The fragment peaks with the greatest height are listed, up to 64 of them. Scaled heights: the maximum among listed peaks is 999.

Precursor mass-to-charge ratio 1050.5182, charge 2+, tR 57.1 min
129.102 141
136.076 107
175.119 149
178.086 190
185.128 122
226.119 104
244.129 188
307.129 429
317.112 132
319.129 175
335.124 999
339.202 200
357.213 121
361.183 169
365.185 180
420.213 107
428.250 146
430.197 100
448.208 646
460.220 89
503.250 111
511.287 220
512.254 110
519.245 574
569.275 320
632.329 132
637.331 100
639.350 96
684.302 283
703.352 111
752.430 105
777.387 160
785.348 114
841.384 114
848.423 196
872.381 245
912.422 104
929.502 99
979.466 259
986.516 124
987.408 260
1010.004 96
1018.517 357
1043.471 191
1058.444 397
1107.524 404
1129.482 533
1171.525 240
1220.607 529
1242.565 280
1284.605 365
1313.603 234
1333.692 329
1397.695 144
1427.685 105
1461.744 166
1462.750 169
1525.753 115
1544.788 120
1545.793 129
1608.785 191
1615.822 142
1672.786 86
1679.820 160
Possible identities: {"DKLAM[+15.9949]QIIQMAGM[+15.9949]YLGER": "very high"}
Cleavages seen: 13 of 17
Observed mass: 2099.022 Da
Residues the ladder does not order: D1-K2, G12-M13, Y14-L15, G16-E17
Fragment ions:
- 136.076: Imm-Y
- 175.119: y1
- 226.119: b2-H2O
- 244.129: b2
- 339.202: b3-H2O
- 357.213: b3
- 361.183: y3
- 428.250: b4
- 460.220: internal-LAM[+15.9949]Q
- 511.287: b5-CH4SO
- 637.331: y5
- 639.350: b6-CH4SO
- 703.352: b6
- 752.430: b7-CH4SO
- 777.387: y7-CH4SO
- 841.384: y7
- 848.423: y8-CH4SO
- 912.422: y8
- 979.466: y9-CH4SO
- 1018.517: precursor-CH4SO 2+
- 1043.471: y9
- 1107.524: y10-CH4SO
- 1171.525: y10
- 1220.607: y11-CH4SO
- 1284.605: y11
- 1333.692: y12-CH4SO
- 1397.695: y12
- 1461.744: y13-CH4SO
- 1462.750: y13-CH4SO 13C
- 1525.753: y13
- 1608.785: y14-CH4SO
- 1672.786: y14
- 1679.820: y15-CH4SO

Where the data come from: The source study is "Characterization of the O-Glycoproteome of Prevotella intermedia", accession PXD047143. Organism(s): Prevotella intermedia ATCC 25611 = DSM 20706. Recorded for this sample: strain: ATCC 25611. The proteins had been digested by trypsin. Instrument for these spectra: Orbitrap Fusion Lumos.